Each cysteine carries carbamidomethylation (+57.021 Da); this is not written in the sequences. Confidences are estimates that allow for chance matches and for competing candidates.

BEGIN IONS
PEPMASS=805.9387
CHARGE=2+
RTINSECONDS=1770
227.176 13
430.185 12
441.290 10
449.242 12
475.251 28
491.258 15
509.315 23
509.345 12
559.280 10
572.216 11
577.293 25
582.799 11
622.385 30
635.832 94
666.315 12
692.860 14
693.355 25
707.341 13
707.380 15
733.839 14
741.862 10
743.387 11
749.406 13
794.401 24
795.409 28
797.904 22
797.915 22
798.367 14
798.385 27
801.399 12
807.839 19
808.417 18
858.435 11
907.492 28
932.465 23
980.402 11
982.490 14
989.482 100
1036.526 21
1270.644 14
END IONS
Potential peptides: {"LLNPAIGNETLQEAK": "99%"}
Theoretical neutral mass: 1609.8675 Da
Error: -2.9 ppm
Measured neutral mass: 1609.863 Da
Order taken from the database: P4-A5, N8-L11, Q12-K15
Assigned peaks: 475.251 (y4), 932.465 (y8), 989.482 (y9), 1270.644 (y12), 635.832 (y12++), 692.860 (y13++), 749.406 (y14++), 227.176 (b2), 509.315 (b5), 622.385 (b6), 801.399 (y7-NH3)
Another precursor seems to contribute: LYTAQELSAM[Oxidation]TLQK [z=2] - 449.242 (b4), 577.293 (b5), 794.401 (y7), 907.492 (y8), 1036.526 (y9)

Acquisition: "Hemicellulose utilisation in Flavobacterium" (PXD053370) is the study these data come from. The sample was obtained from Flavobacterium sp. F52. Experimental condition: strain: DSM2064 (UW101); material: whole cells; medium: minimal A medium with glucose. The digestion used trypsin. The data come from Orbitrap Fusion.